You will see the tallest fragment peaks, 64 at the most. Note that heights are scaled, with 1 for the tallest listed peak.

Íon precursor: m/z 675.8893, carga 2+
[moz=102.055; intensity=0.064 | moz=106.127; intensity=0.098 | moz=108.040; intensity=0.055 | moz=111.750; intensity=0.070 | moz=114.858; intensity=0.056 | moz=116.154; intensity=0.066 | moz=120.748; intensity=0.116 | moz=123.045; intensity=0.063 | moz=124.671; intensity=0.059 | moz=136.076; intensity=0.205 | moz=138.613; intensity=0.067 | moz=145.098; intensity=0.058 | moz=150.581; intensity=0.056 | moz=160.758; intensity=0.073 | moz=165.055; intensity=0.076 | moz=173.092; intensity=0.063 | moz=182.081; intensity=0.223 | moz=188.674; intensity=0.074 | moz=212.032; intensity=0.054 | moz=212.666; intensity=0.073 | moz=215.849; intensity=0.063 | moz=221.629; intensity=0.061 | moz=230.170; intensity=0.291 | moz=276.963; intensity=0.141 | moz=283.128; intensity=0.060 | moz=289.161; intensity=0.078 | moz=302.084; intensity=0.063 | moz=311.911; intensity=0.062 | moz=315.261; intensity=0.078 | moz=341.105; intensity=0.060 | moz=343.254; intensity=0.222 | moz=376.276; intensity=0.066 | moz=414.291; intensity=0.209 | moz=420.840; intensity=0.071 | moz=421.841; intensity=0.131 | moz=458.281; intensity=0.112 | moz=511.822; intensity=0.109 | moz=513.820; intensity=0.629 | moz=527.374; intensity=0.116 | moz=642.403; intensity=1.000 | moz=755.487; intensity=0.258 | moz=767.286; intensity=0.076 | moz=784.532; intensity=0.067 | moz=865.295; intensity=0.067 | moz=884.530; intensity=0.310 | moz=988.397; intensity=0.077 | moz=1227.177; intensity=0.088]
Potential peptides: {"[TMT6plex]-LALDIEIATY": 0.50, "[TMT6plex]-LALDLEIATY": 0.50}
Explained peaks (first sequence):
ion	m/z
y1 +Y	182.081
y2 +T	283.128
b1 +[TMT6plex]-L	343.254
b2 +A	414.291
b3 +L	527.374
b4 +D	642.403
b5 +I	755.487
b6 +E	884.530
a1	315.261
internal AT-CO	145.098
internal AT	173.092
immonium E	102.055
immonium Y	136.076
whole tag	230.170

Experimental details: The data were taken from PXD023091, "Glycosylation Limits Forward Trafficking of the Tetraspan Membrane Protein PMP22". Taxon: Homo sapiens. Sample conditions: strain: HEK293; material: cell lysate; treatment: anti-myc co-immunoprecipitation (PMP22 bait); extract: anti-myc immunoprecipitate; method: TMT 6-plex, MudPIT LC-MS/MS. Protease: trypsin. Fragmentation: HCD.